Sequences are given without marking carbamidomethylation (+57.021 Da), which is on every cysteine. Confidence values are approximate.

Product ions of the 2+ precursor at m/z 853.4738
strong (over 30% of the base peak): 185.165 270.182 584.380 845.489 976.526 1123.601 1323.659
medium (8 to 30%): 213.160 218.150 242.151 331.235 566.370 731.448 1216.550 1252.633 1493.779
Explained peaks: y2 = 218.150 | y3 = 331.235 | y6 = 584.380 | y7 = 731.448 | y8 = 845.489 | y9 = 976.526 | y10 = 1123.601 | y11 = 1252.633 | y12 = 1323.659 | y14 = 1493.779 | b2 = 213.160 | b3 = 270.182 | a2 = 185.165 | internal GLA = 242.151
Peptide call: VIGLAEFMNFPGVLAK
ID confidence: 0.99
Calculated monoisotopic mass: 1704.9273 Da; Explained intensity: 96%; Bond coverage: 11 of 15; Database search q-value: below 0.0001; Protein match: Adenine deaminase (ade, Q578E4); Protein positions: 179-194; Species: Brucella abortus; Precursor neutral mass: 1704.933 Da; Order not shown by the fragments: V1-I2, P11-V13, A15-K16

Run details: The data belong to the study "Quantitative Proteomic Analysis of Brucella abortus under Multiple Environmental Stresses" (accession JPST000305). Species of origin: Brucella abortus. Cells were washed, sonicated in lysis buffer, then proteins were reduced, alkylated and trypsin-digested in solution. Nano-LC C18, 195 min gradient, Q Exactive HF, data-dependent top-15 HCD, label-free quantification with Proteome Discoverer/SEQUEST. Digestion was done with trypsin.